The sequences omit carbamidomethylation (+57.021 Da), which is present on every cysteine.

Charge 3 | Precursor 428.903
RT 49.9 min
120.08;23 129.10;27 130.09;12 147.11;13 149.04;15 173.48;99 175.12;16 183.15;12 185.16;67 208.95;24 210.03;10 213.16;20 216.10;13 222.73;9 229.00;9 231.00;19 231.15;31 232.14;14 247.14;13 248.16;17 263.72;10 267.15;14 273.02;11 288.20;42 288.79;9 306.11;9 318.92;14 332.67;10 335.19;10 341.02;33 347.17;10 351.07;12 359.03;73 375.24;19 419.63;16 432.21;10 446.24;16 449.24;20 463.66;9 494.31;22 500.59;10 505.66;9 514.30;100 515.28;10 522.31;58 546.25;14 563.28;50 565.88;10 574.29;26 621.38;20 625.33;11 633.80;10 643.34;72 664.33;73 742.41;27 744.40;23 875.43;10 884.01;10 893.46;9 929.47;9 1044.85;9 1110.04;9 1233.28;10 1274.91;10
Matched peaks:
120.08: immonium F
129.10: y1-H2O
130.09: y1-NH3
147.11: y1
248.16: y2
332.67: y6 2+
335.19: y3
375.24: b3
432.21: y4-NH3
449.24: y4
494.31: a4
522.31: b4
546.25: y5-NH3
563.28: y5
621.38: b5
664.33: y6
Matches:
1. KVFFVTNNSTK (confidence 0.99)
PTMs: none | Cleavages seen: 8 of 10 | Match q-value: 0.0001 | Measured neutral mass: 1283.687 Da

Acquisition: Source organism: Chlamydomonas reinhardtii. Cleavage enzyme: trypsin. Mass spectrometer Orbitrap Fusion, fragmentation HCD.